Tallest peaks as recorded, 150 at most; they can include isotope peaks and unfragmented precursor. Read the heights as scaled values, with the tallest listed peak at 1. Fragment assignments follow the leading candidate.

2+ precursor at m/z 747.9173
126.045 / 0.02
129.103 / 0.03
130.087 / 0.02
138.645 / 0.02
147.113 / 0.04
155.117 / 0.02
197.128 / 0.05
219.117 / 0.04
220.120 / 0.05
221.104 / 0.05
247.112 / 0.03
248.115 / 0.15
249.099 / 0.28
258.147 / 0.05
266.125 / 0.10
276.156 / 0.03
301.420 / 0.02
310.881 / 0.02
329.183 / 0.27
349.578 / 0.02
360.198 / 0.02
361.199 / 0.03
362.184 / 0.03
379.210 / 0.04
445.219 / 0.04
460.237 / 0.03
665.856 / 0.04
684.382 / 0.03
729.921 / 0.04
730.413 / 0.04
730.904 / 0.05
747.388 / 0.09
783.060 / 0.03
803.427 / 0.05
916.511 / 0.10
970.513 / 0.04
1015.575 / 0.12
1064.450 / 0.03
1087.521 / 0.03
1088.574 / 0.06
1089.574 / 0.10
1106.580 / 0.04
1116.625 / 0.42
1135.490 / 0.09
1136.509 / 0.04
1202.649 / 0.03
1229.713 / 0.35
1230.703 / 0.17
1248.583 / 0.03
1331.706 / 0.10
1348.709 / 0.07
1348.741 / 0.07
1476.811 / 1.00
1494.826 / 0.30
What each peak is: y9 at 1116.625 | y10 at 1229.713 | p at 1494.826 | b2-NH3 at 249.099 | b2-H2O at 248.115 | y8 at 1015.575 | y7 at 916.511 | b9-NH3 at 1089.574 | b2 at 266.125 | b11-NH3 at 1331.706 | y2-H2O at 258.147 | y6 at 803.427 | b11-H2O^2 at 665.856 | b3 at 379.210 | y1 at 147.113 | b10-NH3 at 1202.649 | b3-NH3 at 362.184 | y1-H2O at 129.103 | y2 at 276.156 | b3-H2O at 361.199 | y1-NH3 at 130.087
Assignment: QHLTVIREEIEK
Confidence in the match: 99%
Mods: none
Mass error: -0.1 ppm
Intensity explained: 48%
Protein: Proteasome-associated protein ECM29 homolog (LOC113495072, A0A7E5VME0)
Species: Trichoplusia ni

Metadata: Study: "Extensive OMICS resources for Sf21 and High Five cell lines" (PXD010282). Species in the dataset: Spodoptera frugiperda and Trichoplusia ni. Sample conditions: strain: High Five; material: cells; extract: tryptic peptides, high pH reversed-phase prefractionated; method: MaxQuant Andromeda peak list, HCD FTMS. Proteins were digested with trypsin. Note that fragments of known charge are reported as if singly charged.